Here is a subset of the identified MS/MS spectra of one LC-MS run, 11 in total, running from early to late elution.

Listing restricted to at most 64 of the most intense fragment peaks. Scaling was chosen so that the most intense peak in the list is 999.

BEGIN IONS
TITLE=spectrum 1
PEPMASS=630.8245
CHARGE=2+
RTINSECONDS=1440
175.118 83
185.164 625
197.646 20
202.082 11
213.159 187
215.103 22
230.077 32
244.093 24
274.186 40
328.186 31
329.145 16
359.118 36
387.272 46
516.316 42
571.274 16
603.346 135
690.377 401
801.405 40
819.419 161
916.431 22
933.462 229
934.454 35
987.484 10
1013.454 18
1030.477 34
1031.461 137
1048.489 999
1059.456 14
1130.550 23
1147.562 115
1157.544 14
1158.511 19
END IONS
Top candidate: IVN[Deamidated]NESSEIVR - 99%
Theoretical neutral mass: 1259.6357 Da | Bonds covered: 10 of 10 | Source protein: Glutathione S-transferase omega-like 2 (SMACR_01776, A0A8S9A670) | Neutral mass: 1259.634 Da
Fragment annotation:
y9	1048.489
a2	185.164
y6	690.377
y8	933.462
b2	213.159
y7	819.419
y9-NH3	1031.461
y5	603.346
y10	1147.562
y1	175.118
y3	387.272
y4	516.316
y7-H2O	801.405
y2	274.186
N[Deamidated]NE internal	359.118
y9-H2O	1030.477
N[Deamidated]N internal	230.077
b3	328.186
NE internal	244.093
VN[Deamidated] internal	215.103
y8-NH3	916.431
b5	571.274
VN[Deamidated]N internal	329.145
N[Deamidated]N-CO internal	202.082

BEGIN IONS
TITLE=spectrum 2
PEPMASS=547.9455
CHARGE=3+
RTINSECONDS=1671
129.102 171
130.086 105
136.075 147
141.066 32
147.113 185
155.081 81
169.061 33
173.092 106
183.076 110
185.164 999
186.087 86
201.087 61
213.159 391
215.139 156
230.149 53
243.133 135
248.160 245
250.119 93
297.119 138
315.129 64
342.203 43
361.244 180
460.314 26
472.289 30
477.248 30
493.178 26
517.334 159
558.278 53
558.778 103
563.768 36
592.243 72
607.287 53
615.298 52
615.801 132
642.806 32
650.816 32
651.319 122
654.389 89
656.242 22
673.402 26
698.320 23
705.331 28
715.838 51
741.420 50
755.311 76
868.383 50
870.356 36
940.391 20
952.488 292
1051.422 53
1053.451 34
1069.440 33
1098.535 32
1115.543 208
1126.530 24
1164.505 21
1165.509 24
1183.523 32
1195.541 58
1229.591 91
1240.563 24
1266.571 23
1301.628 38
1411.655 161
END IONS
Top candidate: VLEANYD[Dehydrated]GGSHGVLTK - 85%
Theoretical neutral mass: 1640.8158 Da | Bonds covered: 12 of 15 | Source protein: Catalase-peroxidase (katG, A0A8S8ZXI8) | Neutral mass: 1640.815 Da
Fragment annotation:
a2	185.164
b2	213.159
y10	952.488
y2	248.160
y11	1115.543
y1	147.113
y3	361.244
y1-H2O	129.102
y14-H2O	1411.655
y5	517.334
LT internal	215.139
imm(Y)	136.075
EAN-H2O internal	297.119
LE internal	243.133
EA-H2O internal	183.076
EA-CO internal	173.092
y1-NH3	130.086
y12	1229.591
y6	654.389
AN internal	186.087
EAN internal	315.129
EA internal	201.087
y11^2	558.278
y2-H2O	230.149
y12^2	615.298
y7	741.420
b3	342.203
y13^2	650.816
y4	460.314
b12-H2O+i	1165.509
b12-H2O	1164.505

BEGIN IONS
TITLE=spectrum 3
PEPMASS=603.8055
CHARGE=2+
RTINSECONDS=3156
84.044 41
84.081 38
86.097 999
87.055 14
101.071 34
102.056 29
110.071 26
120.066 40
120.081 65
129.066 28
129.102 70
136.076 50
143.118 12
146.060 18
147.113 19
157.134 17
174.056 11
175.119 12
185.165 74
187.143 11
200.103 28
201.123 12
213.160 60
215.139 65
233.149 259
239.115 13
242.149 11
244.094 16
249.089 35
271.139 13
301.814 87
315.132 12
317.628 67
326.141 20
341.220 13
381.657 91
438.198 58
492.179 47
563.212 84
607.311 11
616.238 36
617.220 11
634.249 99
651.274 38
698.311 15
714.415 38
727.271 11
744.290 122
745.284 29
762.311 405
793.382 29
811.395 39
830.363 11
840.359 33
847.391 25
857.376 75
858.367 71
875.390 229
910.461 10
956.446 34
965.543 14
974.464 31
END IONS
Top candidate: M[Oxidation]TNEAAQLVIT - 99%
Theoretical neutral mass: 1205.5962 Da | Bonds covered: 8 of 10 | Source protein: DUF676 domain-containing protein (SMACR_07853, A0A8S8ZFI6) | Neutral mass: 1205.596 Da
Fragment annotation:
imm(L/I)	86.097
b7	762.311
y2	233.149
b8	875.390
b7-H2O	744.290
b6	634.249
b5	563.212
b8-H2O	857.376
LV-CO internal	185.165
b8-NH3	858.367
y2-H2O	215.139
LV internal	213.160
b4	492.179
imm(E-H2O)	84.044
y1	120.066
b8-CH4SO	811.395
b6-H2O	616.238
b2	249.089
b9-H2O	956.446
imm(Q)	101.071
b9	974.464
b7-NH3	745.284
y1-H2O	102.056
AQ internal	200.103
a8	847.391
NE internal	244.094
b7-CH4SO	698.311
imm(N)	87.055
AAQ internal	271.139
QLV internal	341.220
NEA internal	315.132
QL internal	242.149
b6-NH3	617.220
b9-CH4SO	910.461

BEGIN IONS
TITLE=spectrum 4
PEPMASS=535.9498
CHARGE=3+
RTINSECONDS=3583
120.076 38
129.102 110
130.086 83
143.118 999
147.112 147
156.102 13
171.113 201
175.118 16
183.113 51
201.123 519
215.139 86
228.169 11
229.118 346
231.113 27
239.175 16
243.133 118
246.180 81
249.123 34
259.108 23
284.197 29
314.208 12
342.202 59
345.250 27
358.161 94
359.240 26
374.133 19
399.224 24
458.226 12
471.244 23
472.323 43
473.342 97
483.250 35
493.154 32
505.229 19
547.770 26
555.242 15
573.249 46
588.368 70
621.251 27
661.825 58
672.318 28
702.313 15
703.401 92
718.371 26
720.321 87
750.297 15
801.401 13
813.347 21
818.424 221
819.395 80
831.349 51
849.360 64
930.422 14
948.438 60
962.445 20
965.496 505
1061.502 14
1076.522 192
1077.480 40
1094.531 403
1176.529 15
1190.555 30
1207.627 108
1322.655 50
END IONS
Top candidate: GIIDIEFDDDKVVK - 99%
Theoretical neutral mass: 1604.8298 Da | Bonds covered: 12 of 13 | Source protein: Proteasome subunit beta (SMACR_04055, A0A8S8ZZJ0) | Neutral mass: 1604.828 Da
Fragment annotation:
a2	143.118
ID-CO internal	201.123
y8	965.496
y9	1094.531
ID internal	229.118
y7	818.424
b2	171.113
y9-H2O	1076.522
y1	147.112
IE internal	243.133
y1-H2O	129.102
y10	1207.627
y4	473.342
DIE internal	358.161
y6	703.401
IE-CO internal	215.139
y1-NH3	130.086
y2	246.180
y5	588.368
IID internal	342.202
y11^2	661.825
y11	1322.655
y8^2	483.250
FDDD internal	493.154
b3	284.197
b12-NH3^2	672.318
y3	345.250
y12^2	718.371
y9^2	547.770
b4	399.224
IDIE internal	471.244
DIEF internal	505.229
y7-NH3	801.401
DDKV internal	458.226
y2-H2O	228.169

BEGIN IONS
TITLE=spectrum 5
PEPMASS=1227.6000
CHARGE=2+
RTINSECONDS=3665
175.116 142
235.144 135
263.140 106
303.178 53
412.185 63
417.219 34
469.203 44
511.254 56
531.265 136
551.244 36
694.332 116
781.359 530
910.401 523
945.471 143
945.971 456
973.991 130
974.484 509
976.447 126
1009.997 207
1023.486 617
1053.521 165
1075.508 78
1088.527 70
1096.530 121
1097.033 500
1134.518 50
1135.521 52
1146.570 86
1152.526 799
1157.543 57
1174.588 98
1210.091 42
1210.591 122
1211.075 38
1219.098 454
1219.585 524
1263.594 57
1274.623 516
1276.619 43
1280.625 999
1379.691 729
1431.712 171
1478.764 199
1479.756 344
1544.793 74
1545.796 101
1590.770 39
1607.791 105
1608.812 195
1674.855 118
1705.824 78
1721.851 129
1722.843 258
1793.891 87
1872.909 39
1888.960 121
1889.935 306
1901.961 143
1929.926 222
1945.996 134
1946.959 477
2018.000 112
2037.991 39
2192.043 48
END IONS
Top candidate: YVSSAGPANEVVKEIESYNNGAR - 99%
Theoretical neutral mass: 2453.1823 Da | Bonds covered: 18 of 22 | Source protein: Putative tetrahydroxynaphthalene reductase (teh, A7DWM4) | Neutral mass: 2453.185 Da
Fragment annotation:
y11	1280.625
y10	1152.526
y12	1379.691
y9	1023.486
y7	781.359
y8	910.401
y18	1946.959
parent-NH3^2	1219.098
y13+i	1479.756
y17	1889.935
y15+i	1722.843
y18-NH3	1929.926
y13	1478.764
b14	1431.712
y17^2	945.471
y1	175.116
y5	531.265
a2	235.144
y18^2	973.991
y15	1721.851
b10	976.447
y21^2	1096.530
y6	694.332
y19	2018.000
b2	263.140
y14	1607.791
b15+i	1545.796
b12	1174.588
b11	1075.508
b15	1544.793
PANE internal	412.185
y11-NH3	1263.594
b12-NH3	1157.543
PANEV internal	511.254
y3	303.178
y10-H2O+i	1135.521
y10-H2O	1134.518
y21	2192.043
y17-NH3	1872.909
b19	2037.991
y14-NH3	1590.770
y4	417.219

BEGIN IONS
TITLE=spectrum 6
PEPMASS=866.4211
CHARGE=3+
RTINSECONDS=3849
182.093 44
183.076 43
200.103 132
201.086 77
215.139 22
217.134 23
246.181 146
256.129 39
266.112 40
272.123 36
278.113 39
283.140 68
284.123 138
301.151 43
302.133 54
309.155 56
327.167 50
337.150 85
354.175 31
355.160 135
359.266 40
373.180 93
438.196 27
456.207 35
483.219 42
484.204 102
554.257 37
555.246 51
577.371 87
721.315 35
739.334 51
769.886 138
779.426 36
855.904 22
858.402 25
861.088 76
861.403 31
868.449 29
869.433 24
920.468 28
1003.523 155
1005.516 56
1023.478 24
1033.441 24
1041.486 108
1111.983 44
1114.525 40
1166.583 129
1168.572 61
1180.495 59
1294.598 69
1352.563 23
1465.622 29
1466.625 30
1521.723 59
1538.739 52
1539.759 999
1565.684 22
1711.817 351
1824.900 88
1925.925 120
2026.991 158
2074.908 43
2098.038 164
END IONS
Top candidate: QATAEATTIGDPFQYHSSDAFIVK - 90%
Theoretical neutral mass: 2596.2445 Da | Bonds covered: 10 of 23 | Source protein: Vacuolar protein sorting-associated protein 17 (SMACR_07366, A0A8S8ZS11) | Neutral mass: 2596.241 Da
Fragment annotation:
y9	1003.523
y2	246.181
b3-NH3	284.123
y13^2	769.886
b4-NH3	355.160
b2	200.103
y10	1166.583
b11-H2O	1041.486
b5-NH3	484.204
y5	577.371
b3-H2O	283.140
y13-NH3	1521.723
TAE internal	302.133
b6-NH3	555.246
b2-H2O	182.093
b20-NH3	2074.908
b2-NH3	183.076
b3	301.151
b5-H2O	483.219
y3	359.266
b6-H2O	554.257
AEA internal	272.123
y7	779.426
b4-H2O	354.175
b9-H2O	869.433
y15^2	855.904

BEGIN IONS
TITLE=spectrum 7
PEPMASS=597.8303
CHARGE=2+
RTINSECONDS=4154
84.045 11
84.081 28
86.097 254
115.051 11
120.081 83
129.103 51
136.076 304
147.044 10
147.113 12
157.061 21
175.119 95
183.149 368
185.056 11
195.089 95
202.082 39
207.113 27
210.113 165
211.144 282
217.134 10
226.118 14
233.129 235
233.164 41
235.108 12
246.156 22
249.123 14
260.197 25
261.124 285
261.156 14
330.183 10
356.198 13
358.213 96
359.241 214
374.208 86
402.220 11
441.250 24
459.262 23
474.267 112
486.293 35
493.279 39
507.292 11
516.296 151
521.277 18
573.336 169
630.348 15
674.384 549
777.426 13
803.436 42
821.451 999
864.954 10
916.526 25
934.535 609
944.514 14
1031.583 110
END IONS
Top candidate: YPLFTVDLAR - 99%
Theoretical neutral mass: 1193.6445 Da | Bonds covered: 9 of 9 | Source protein: Uncharacterized protein (SMACR_00871, A0A8S9A7H8) | Neutral mass: 1193.646 Da
Fragment annotation:
y7	821.451
y8	934.535
y6	674.384
PL-CO internal	183.149
imm(Y)	136.076
b2	261.124
PL internal	211.144
imm(L/I)	86.097
a2	233.129
y3	359.241
y5	573.336
y9^2	516.296
y4	474.267
y9	1031.583
PLF internal	358.213
y1	175.119
b3	374.208
imm(F)	120.081
y7-H2O	803.436
a4	493.279
y8-H2O	916.526
y8-NH3^2	459.262
y2	246.156
b4	521.277
FT internal	249.123
b3-H2O	356.198
y9-H2O^2	507.292
y7-H2O^2	402.220

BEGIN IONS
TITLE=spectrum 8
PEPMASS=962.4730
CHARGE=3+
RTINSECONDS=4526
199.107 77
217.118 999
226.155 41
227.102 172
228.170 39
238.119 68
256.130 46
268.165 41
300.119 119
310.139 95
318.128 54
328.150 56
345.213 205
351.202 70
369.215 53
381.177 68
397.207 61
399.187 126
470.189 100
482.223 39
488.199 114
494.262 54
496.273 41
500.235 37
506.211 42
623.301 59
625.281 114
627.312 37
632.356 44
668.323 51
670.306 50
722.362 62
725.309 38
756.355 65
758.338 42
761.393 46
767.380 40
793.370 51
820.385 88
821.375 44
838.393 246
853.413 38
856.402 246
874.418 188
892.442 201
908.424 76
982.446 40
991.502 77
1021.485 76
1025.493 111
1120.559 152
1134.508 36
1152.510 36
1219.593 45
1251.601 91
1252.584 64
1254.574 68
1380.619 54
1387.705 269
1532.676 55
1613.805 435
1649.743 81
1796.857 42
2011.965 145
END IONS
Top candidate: STESTPASIPETAPEPAVEVMESTVKPT - 90%
Theoretical neutral mass: 2884.3900 Da | Bonds covered: 12 of 27 | Source protein: Uncharacterized protein (SMACR_03978, A0A8S9A0S3) | Neutral mass: 2884.397 Da
Fragment annotation:
y2	217.118
y15	1613.805
y13	1387.705
b9-H2O	856.402
y3	345.213
y8	892.442
b9	874.418
PE internal	227.102
y10	1120.559
y19	2011.965
PETA internal	399.187
b3-H2O	300.119
b5-H2O	488.199
PETAPE internal	625.281
PET-H2O internal	310.139
y9	991.502
y2-H2O	199.107
PAS-H2O internal	238.119
b13-H2O	1254.574
EPAV internal	397.207
PEPAVE internal	623.301
PET internal	328.150
b3	318.128
PEPAV internal	494.262
PASI internal	369.215
PAS internal	256.130
y7	761.393
y6	632.356
b5	506.211
PAVEV internal	496.273
PAV internal	268.165
KP internal	226.155
VK internal	228.170
PAVEVM internal	627.312

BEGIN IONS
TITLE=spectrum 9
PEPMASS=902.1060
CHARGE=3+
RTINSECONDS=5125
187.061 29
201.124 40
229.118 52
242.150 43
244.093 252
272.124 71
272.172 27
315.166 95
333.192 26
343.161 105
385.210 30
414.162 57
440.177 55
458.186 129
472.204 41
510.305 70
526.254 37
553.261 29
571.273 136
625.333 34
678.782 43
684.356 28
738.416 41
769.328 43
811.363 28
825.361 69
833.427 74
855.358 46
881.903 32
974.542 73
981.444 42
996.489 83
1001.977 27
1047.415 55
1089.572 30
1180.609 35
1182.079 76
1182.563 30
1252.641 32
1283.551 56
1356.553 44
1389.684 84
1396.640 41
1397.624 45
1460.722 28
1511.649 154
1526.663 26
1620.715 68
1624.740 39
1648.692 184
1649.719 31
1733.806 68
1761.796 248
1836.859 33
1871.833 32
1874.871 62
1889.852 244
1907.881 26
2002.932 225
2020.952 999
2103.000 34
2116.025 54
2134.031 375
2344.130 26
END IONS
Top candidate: DAGVDIIPSNDFAHYDHVLDHIQL - 99%
Theoretical neutral mass: 2703.2929 Da | Bonds covered: 14 of 23 | Source protein: 5-methyltetrahydropteroyltriglutamate--homocysteine S-methyltransferase (SMACR_05345, A0A8S8ZWH3) | Neutral mass: 2703.296 Da
Fragment annotation:
y17	2020.952
y18	2134.031
b3	244.093
y17-H2O	2002.932
b6	571.273
b5	458.186
b4	343.161
a4	315.166
y11	1389.684
y8	974.542
GVD internal	272.124
y4	510.305
PSND internal	414.162
b5-H2O	440.177
y18-H2O	2116.025
DI internal	229.118
y2-H2O	242.150
y6	738.416
DI-CO internal	201.124
y5	625.333
y15	1836.859
y10	1252.641
y9	1089.572
GVDI internal	385.210
b6-H2O	553.261
y12	1460.722
b7	684.356
y17-H2O^2	1001.977
y20-H2O	2344.130

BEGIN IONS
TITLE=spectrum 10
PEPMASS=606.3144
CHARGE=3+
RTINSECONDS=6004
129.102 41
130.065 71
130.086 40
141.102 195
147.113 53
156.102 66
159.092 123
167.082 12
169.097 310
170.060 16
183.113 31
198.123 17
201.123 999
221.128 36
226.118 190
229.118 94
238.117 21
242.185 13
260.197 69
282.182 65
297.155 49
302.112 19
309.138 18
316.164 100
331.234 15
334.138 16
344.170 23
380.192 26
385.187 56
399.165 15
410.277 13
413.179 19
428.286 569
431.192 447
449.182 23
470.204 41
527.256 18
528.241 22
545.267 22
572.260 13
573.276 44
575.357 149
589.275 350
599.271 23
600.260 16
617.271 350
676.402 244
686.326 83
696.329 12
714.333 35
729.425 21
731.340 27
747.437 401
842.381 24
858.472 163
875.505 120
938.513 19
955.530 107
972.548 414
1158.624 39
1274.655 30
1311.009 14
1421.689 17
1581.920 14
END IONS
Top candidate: DIPAFDWPQATFPALK - 99%
Theoretical neutral mass: 1815.9196 Da | Bonds covered: 11 of 15 | Source protein: 4-aminobutyrate aminotransferase (SMACR_01953, A0A8S8ZN27) | Neutral mass: 1815.921 Da
Fragment annotation:
a2	201.123
y4	428.286
PAFD internal	431.192
y9	972.548
y7	747.437
PAFDW internal	617.271
PA internal	169.097
y6	676.402
PA-CO internal	141.102
PQ internal	226.118
y8-NH3	858.472
y5	575.357
imm(W)	159.092
y8	875.505
y9-NH3	955.530
PAF internal	316.164
b2	229.118
y2	260.197
IPA internal	282.182
y1	147.113
PQA internal	297.155
y1-H2O	129.102
y1-NH3	130.086
y10	1158.624
FDW internal	449.182
PQATF internal	545.267
y7-H2O	729.425
DW internal	302.112
PQ-CO internal	198.123
AFD internal	334.138
y3	331.234
DWP internal	399.165
y4-H2O	410.277
y2-H2O	242.185

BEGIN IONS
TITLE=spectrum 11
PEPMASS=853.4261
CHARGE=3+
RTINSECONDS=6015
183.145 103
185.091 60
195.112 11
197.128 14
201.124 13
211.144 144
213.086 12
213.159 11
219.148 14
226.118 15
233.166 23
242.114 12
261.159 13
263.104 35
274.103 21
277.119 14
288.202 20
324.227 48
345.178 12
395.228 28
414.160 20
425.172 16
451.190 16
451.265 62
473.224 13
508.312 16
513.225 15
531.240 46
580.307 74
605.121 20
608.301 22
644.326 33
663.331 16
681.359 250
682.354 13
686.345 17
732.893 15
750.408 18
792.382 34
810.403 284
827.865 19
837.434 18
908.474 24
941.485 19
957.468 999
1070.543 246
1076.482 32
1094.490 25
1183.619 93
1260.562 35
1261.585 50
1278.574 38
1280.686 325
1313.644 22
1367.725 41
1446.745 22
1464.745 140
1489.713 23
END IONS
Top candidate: ASTGDVLFDTSPSPLIFETQ[Deamidated]YLR - 99%
Theoretical neutral mass: 2557.2588 Da | Bonds covered: 13 of 22 | Source protein: alpha-glucosidase (SMACR_08660, A0A8S8ZKC9) | Neutral mass: 2557.256 Da
Fragment annotation:
y7	957.468
y10	1280.686
y6	810.403
y5	681.359
y8	1070.543
PL internal	211.144
y12	1464.745
y9	1183.619
y4	580.307
y3	451.265
SP internal	185.091
PLI internal	324.227
b6	531.240
y11	1367.725
b13	1278.574
FD internal	263.104
b13-H2O	1260.562
y6-H2O	792.382
b7	644.326
b11-H2O	1076.482
PSPL internal	395.228
b11	1094.490
LF-CO internal	233.166
y12-H2O	1446.745
TGD internal	274.103
y2	288.202
b5-H2O	414.160
PSPLI internal	508.312
y12^2	732.893
b6-H2O	513.225
FE internal	277.119
LF internal	261.159
b3-H2O	242.114
VL internal	213.159

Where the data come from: The sample material stems from Sordaria macrospora. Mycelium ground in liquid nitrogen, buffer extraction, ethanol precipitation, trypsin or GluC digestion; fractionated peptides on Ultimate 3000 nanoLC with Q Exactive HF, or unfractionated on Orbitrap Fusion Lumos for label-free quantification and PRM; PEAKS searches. The sample: strain: R19027 (wild type); genotype: wild type; genome: PRJNA391581; material: mycelium; time: 7 days; medium: BMM liquid medium; method: trypsin digestion, pH 8. Proteolysis was carried out with trypsin.